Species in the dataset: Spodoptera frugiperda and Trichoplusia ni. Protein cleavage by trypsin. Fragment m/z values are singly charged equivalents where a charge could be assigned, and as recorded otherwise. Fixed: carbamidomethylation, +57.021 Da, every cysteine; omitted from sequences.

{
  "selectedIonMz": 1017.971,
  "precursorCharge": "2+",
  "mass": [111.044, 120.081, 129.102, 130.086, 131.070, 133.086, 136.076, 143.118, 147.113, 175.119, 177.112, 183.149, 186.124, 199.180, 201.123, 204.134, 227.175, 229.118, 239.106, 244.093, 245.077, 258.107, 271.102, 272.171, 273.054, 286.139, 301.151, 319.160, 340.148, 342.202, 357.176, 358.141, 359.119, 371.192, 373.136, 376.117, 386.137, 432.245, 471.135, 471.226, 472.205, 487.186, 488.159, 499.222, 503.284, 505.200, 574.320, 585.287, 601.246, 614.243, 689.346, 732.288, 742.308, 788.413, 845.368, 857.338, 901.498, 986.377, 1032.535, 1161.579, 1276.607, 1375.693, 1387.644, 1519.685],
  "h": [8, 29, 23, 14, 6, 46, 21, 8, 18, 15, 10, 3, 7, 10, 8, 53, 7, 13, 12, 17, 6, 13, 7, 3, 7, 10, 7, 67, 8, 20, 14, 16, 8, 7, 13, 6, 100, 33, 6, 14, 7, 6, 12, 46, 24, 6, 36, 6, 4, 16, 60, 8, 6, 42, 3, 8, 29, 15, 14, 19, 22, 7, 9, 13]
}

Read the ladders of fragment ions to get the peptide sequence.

The 2+ precursor ion, m/z 1017.971, has neutral mass 2033.927 Da.

In the y series, reading runs from the C-terminus and begins at water plus a proton (19.018):
y1 147.113: +128.095 = K
y2 204.134: +57.021 = G
y3 319.160: +115.026 = D
y4 432.245: +113.085 = L/I
y5 503.284: +71.039 = A
y6 574.320: +71.036 = A
y7 689.346: +115.026 = D
y8 788.413: +99.067 = V
y9 901.498: +113.085 = L/I
y10 1032.535: +131.037 = M
y11 1161.579: +129.044 = E
y12 1276.607: +115.028 = D
y14 1519.685: +243.078 = possibly D + Q, or E + N
From the last y ion up to MH+: 515.25 = a gap, not read here

These singly charged ions give only part of the sequence: <515.25><243.078>DEMLVDAALDGK. I and L are not distinguished.

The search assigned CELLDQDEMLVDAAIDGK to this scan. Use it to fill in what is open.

- C[Carbamidomethyl]ELL: calculated 515.241, observed 515.25
- DQ: calculated 243.086, observed 243.078
Calculated mass 2033.929 Da; observed 2033.927 Da.

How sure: secure, 99%
Peak labels: 147.113 y1 +K; 204.134 y2 +G; 319.160 y3 +D; 432.245 y4 +I; 503.284 y5 +A; 574.320 y6 +A; 689.346 y7 +D; 788.413 y8 +V; 901.498 y9 +L; 1032.535 y10 +M; 1161.579 y11 +E; 1276.607 y12 +D; 1519.685 y14 +DQ; 129.102 y1-H2O; 130.086 y1-NH3; 186.124 y2-H2O; 301.151 y3-H2O; 1387.644 y13-NH3; 742.308 b6-NH3; 857.338 b7-NH3; 986.377 b8-NH3; 199.180 internal LL-CO; 201.123 internal LD-CO; 227.175 internal LL; 229.118 internal LD; 244.093 internal DQ; 245.077 internal DE; 258.107 internal DAA; 286.139 internal VDA; 342.202 internal LLD; 357.176 internal LDQ; 359.119 internal DQD; 371.192 internal DAAI; 373.136 internal QDE; 376.117 internal DEM; 472.205 internal LDQD; 488.159 internal DQDE